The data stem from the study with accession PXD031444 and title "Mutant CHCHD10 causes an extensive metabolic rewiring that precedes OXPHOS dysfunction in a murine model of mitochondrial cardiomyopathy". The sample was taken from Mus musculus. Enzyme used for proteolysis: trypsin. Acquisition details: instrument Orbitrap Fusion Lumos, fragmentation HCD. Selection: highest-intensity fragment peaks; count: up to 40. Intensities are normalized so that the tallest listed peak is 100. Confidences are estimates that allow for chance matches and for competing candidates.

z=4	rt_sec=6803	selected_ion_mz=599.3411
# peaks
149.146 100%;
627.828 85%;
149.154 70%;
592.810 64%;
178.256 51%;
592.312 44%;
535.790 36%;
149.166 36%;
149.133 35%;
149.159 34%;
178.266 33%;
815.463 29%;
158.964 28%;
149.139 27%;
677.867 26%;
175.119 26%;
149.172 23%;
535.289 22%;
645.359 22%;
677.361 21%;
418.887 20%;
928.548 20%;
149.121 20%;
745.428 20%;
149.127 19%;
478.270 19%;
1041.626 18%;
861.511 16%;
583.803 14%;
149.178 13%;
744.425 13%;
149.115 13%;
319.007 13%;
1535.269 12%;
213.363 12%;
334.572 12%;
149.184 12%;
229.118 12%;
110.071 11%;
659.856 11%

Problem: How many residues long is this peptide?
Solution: Its length is 20 residues.

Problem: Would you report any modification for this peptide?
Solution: Yes, it bears a TMTpro tag on the N-terminus.

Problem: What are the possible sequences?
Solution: {"[+304.2071]-AHGGTNINNAVLLAVELLDR": 0.99}

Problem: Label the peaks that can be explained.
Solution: 110.071 [imm(H)], 175.119 [y1], 478.270 [b7++], 535.289 [b8++], 583.803 [b9-NH3++], 592.312 [b9++], 592.810 [b9++ isotope], 627.828 [b10++], 645.359 [y5], 677.361 [b11++], 677.867 [b11++ isotope], 744.425 [y6], 815.463 [y7], 928.548 [y8], 1041.626 [y9]